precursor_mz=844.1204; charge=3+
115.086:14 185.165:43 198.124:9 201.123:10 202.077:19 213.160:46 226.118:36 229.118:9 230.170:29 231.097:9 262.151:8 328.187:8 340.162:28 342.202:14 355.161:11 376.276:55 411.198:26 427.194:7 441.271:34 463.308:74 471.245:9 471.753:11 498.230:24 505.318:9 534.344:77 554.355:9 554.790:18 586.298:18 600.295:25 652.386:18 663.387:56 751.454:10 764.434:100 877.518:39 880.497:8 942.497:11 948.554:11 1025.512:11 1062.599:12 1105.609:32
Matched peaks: y(1)+ at 376.276; y(2)+ at 463.308; y(3)+ at 534.344; y(4)+ at 663.387; y(5)+ at 764.434; y(6)+ at 877.518; y(7)+ at 948.554; y(8)+ at 1062.599; b(2)+ at 213.160; b(4)+ at 441.271; b(5)+ at 554.355; b(10)-H2O+ at 1025.512; a(2)+ at 185.165; internal-PQ-CO at 198.124; internal-SI at 201.123; internal-PQ at 226.118; internal-LD at 229.118; internal-ET at 231.097; internal-VLD at 328.187; internal-PQN at 340.162; internal-LDI at 342.202; internal-PQNA at 411.198; internal-SPQN at 427.194; internal-LDIE at 471.245; intact tag at 230.170
ID: LVLDIETDGSISPQNALTEASK[TMT6plex], almost certain, 99%
Modifications: a TMT 6/10/11-plex tag on K22
Chemical formula: C106[13C]4H185N26[15N]O40
Calculated monoisotopic mass: 2529.3377 Da
Mass error: +0.7 ppm
Matched intensity: 76%
Order taken from the database: L1-V2, L3-D4, E6-Q14

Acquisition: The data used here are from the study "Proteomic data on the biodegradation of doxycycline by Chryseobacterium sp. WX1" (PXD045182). The sample comes from Chryseobacterium sp. P567. Cells lysed in 8 M urea/1% SDS with sonication, BCA quantified, reduced, alkylated, digested; peptides TMT-labelled, pooled, fractionated by high-pH C18 UPLC; fractions analysed on Orbitrap Exploris 480. Recorded for this sample: strain: WX1; material: cells; time: 24 h; medium: doxycycline degradation medium. Peptides were generated by digestion with trypsin. The peptide ions were fragmented by HCD; the mass spectrometer was Orbitrap Exploris 480.